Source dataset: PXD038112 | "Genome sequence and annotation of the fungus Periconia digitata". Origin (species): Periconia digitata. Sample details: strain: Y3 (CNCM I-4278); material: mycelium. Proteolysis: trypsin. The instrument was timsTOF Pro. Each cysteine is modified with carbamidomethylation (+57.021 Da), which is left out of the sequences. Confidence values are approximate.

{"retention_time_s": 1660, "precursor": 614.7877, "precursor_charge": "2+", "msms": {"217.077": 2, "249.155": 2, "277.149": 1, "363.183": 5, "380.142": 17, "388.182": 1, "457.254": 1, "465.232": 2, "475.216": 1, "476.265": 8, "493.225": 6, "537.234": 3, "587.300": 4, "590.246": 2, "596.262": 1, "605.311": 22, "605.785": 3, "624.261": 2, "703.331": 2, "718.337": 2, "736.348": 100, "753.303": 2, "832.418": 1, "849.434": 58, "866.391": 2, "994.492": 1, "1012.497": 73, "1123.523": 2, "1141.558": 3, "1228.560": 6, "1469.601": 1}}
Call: SEYIMELTDK
Confidence in the match: firm, 99%
Not ruled out: nothing close
PTMs: none | Elemental formula: C53H85N11O20S | Theoretical neutral mass: 1227.5693 Da | Bonds covered: 7 of 9 | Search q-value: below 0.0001 | Protein's organism: Periconia digitata | Residues the ladder does not order: T8-K10
Explained peaks: 217.077 (b(2)), 363.183 (y(3)), 380.142 (b(3)), 465.232 (a(4)), 475.216 (b(4)-H2O), 476.265 (y(4)), 493.225 (b(4)), 537.234 (internal EYIM), 587.300 (y(5)-H2O), 605.311 (y(5)), 605.785 (precursor-H2O 2+), 624.261 (b(5)), 718.337 (y(6)-H2O), 736.348 (y(6)), 753.303 (b(6)), 832.418 (y(7)-NH3), 849.434 (y(7)), 866.391 (b(7)), 994.492 (y(8)-H2O), 1012.497 (y(8)), 1123.523 (y(9)-H2O), 1141.558 (y(9)), 1228.560 (precursor)